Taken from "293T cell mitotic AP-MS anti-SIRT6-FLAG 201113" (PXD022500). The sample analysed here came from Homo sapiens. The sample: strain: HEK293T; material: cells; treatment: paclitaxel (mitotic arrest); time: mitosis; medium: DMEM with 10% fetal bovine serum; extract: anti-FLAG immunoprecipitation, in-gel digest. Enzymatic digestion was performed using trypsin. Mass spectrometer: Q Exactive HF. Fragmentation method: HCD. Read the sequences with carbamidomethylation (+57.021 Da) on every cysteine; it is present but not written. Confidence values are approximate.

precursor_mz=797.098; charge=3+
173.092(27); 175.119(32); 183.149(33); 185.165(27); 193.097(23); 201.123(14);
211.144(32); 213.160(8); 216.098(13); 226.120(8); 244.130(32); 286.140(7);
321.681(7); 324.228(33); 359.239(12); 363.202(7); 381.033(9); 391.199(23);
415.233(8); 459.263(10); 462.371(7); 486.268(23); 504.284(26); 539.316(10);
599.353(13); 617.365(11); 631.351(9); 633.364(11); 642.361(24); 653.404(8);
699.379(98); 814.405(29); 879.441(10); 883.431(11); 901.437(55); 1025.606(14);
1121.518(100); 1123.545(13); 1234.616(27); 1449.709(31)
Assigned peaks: -
Shortlist: no peptide assigned